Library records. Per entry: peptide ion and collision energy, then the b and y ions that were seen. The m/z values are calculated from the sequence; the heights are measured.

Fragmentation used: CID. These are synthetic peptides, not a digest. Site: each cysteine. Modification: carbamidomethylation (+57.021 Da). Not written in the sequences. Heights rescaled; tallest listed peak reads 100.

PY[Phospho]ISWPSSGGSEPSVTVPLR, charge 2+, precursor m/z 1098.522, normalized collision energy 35
1) 341.090 7 b2+
2) 385.256 14 y3+
3) 454.174 14 b3+
4) 484.324 5 y4+
5) 541.206 8 b4+
6) 585.372 10 y5+
7) 684.440 2 y6+
8) 727.285 22 b5+
9) 868.525 37 y8+
10) 911.370 1 b7+
11) 928.481 4 y18++
12) 997.568 7 y9+
13) 998.402 4 b8+
14) 1049.996 18 y19++
15) 1055.423 2 b9+
16) 1084.600 3 y10+
17) 1141.621 4 y11+
18) 1198.643 10 y12+
19) 1199.477 5 b11+
20) 1285.675 3 y13+
21) 1328.520 10 b12+
22) 1372.707 3 y14+
23) 1425.572 1 b13+
24) 1469.759 100 y15+
25) 1512.604 1 b14+
26) 1611.673 3 b15+
27) 1655.839 7 y16+
28) 1712.720 1 b16+
29) 1742.871 6 y17+
30) 1811.789 5 b17+
31) 1855.955 1 y18+

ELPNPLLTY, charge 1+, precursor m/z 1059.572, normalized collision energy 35
1) 396.213 1 y3+
2) 454.230 2 b4+
3) 551.282 2 b5+
4) 606.350 46 y5+
5) 664.366 20 b6+
6) 777.451 73 b7+
7) 817.445 100 y7+
8) 878.498 52 b8+
9) 930.529 1 y8+

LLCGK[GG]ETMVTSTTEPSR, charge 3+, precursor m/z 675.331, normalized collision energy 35
1) 227.175 9 b2+
2) 244.627 2 y4++
3) 262.151 3 y2+
4) 295.151 6 y5++
5) 343.686 4 b5++
6) 345.674 3 y6++
7) 359.204 58 y3+
8) 387.206 14 b3+
9) 389.190 6 y7++
10) 408.208 5 b6++
11) 439.714 11 y8++
12) 444.228 4 b4+
13) 458.731 8 b7++
14) 488.246 64 y4+
15) 489.249 23 y9++
16) 524.252 27 b8++
17) 554.769 9 y10++
18) 573.786 51 b9++
19) 589.294 100 y5+
20) 605.293 11 y11++
21) 624.310 57 b10++
22) 667.826 2 b11++
23) 686.365 12 b5+
24) 690.342 61 y6+
25) 718.350 35 b12++
26) 768.873 48 b13++
27) 777.374 75 y7+
28) 790.883 5 y13++
29) 815.408 19 b6+
30) 819.394 33 y14++
31) 833.395 68 b14++
32) 878.421 75 y8+
33) 881.921 16 b15++
34) 899.409 75 y15++
35) 916.456 9 b7+
36) 925.437 6 b16++
37) 955.951 5 y16++
38) 977.490 16 y9+
39) 1047.496 12 b8+
40) 1108.530 4 y10+
41) 1146.565 14 b9+
42) 1247.612 5 b10+

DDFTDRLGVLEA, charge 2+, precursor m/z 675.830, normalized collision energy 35
1) 219.098 3 y2+
2) 332.182 12 y3+
3) 378.130 2 b3+
4) 431.250 2 y4+
5) 479.177 2 b4+
6) 488.271 4 y5+
7) 510.243 4 b9++
8) 560.803 4 y10++
9) 566.785 19 b10++
10) 594.204 2 b5+
11) 601.356 6 y6+
12) 618.317 9 y11++
13) 631.307 100 b11++
14) 750.305 8 b6+
15) 757.457 3 y7+
16) 863.389 15 b7+
17) 872.484 5 y8+
18) 920.411 7 b8+
19) 973.531 7 y9+
20) 1019.479 47 b9+
21) 1132.563 32 b10+

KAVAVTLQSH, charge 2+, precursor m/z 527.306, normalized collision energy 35
1) 156.077 20 y1+
2) 200.139 8 b2+
3) 235.160 1 b5++
4) 243.109 24 y2+
5) 299.208 15 b3+
6) 342.226 5 b7++
7) 370.245 25 b4+
8) 371.167 17 y3+
9) 378.206 5 y7++
10) 406.255 3 b8++
11) 427.740 8 y8++
12) 449.771 3 b9++
13) 463.259 4 y9++
14) 469.313 69 b5+
15) 484.251 27 y4+
16) 570.361 13 b6+
17) 585.299 100 y5+
18) 683.445 18 b7+
19) 684.367 62 y6+
20) 755.405 74 y7+
21) 811.504 33 b8+
22) 854.473 69 y8+
23) 898.536 44 b9+
24) 925.510 71 y9+

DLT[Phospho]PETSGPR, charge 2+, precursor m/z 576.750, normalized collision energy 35
1) 175.119 8 y1+
2) 229.118 30 b2+
3) 259.140 4 y5++
4) 272.172 8 y2+
5) 323.661 2 y6++
6) 329.193 9 y3+
7) 372.188 11 y7++
8) 410.132 61 b3+
9) 416.225 14 y4+
10) 462.695 31 y8++
11) 507.185 6 b4+
12) 517.273 18 y5+
13) 519.237 59 y9++
14) 636.228 7 b5+
15) 646.315 4 y6+
16) 737.275 23 b6+
17) 743.368 100 y7+
18) 824.307 2 b7+
19) 881.329 3 b8+
20) 924.382 31 y8+
21) 978.382 3 b9+

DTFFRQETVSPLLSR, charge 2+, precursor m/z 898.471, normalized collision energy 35
1) 585.372 4 y5+
2) 667.320 3 b5+
3) 672.404 6 y6+
4) 716.899 1 y12++
5) 771.472 2 y7+
6) 790.433 2 y13++
7) 795.378 1 b6+
8) 840.957 100 y14++
9) 872.520 11 y8+
10) 924.421 6 b7+
11) 1001.563 3 y9+
12) 1124.537 3 b9+
13) 1129.621 7 y10+
14) 1211.569 4 b10+
15) 1421.706 2 b12+
16) 1534.790 1 b13+
17) 1621.822 2 b14+

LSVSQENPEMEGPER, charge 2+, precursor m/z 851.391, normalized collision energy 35
1) 387.224 2 b4+
2) 401.214 6 y3+
3) 458.236 37 y4+
4) 515.282 3 b5+
5) 587.278 22 y5+
6) 644.325 6 b6+
7) 658.283 3 y11++
8) 701.799 21 y12++
9) 718.319 17 y6+
10) 751.333 19 y13++
11) 758.368 17 b7+
12) 794.849 7 y14++
13) 944.414 100 y8+
14) 984.463 7 b9+
15) 1058.457 54 y9+
16) 1115.504 8 b10+
17) 1187.500 33 y10+
18) 1244.546 15 b11+
19) 1301.568 4 b12+
20) 1315.558 9 y11+
21) 1402.590 12 y12+
22) 1527.663 5 b14+

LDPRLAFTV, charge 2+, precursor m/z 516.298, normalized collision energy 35
1) 219.134 21 y2+
2) 229.118 25 b2+
3) 366.202 20 y3+
4) 402.242 100 y7++
5) 407.235 2 b7++
6) 437.239 1 y4+
7) 457.758 57 b8++
8) 482.272 3 b4+
9) 550.324 2 y5+
10) 595.356 4 b5+
11) 666.393 36 b6+
12) 803.477 66 y7+
13) 813.462 34 b7+
14) 914.509 11 b8+
15) 918.504 2 y8+